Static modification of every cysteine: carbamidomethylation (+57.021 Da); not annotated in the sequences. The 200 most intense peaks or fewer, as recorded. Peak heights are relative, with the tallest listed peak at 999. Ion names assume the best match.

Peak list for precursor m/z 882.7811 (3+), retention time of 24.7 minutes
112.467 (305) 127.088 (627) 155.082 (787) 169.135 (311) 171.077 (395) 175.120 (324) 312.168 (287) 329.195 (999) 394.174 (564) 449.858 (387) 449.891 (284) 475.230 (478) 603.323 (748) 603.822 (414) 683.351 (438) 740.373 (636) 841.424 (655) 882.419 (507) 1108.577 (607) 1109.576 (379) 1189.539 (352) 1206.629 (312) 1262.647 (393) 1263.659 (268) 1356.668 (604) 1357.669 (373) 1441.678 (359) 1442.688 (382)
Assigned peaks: y1 +R 175.12; y3 +PG 329.20; y7 683.35; y8 +G 740.37; y9 +T 841.42; y12 +PGL 1108.58; y13++ +P 603.32; y14 +G 1262.65; b5 394.17; b17 1441.68; y3-NH3 312.17; int(PG-CO) 127.09; int(PG) 155.08; y13++ iso1 603.82; y12 iso1 1109.58; y14 iso1 1263.66; b17 iso1 1442.69
Top hit: [-17.0265]-QGAPGASGDRGPPGPVGPPGLTGPAGEPGR
Probability: 0.90
Chemical formula: C113H176N36O38; Calculated mass: 2645.2946 Da; Precursor mass error: +10.1 ppm; Bonds covered: 9 of 29; From protein: Collagen alpha-1(II) chain (COL2A1, P02458); Location: 1007-1036; Species: Homo sapiens; Stretches of unproven order: Q1-G5, A6-V16, P19-L21, P24-E27, P28-G29

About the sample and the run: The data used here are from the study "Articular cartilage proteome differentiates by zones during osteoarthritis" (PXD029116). In terms of species, the sample is from Homo sapiens. Proteomes of human articular cartilage were compared between superficial, middle and deep zones. Cartilage came from osteoarthritis patients and from normal donors. The design supports zone comparisons within the cartilage. Sample details: material: articular cartilage; extract: deep zone. Digestion protease: trypsin. Mass spectrometer used: Q Exactive.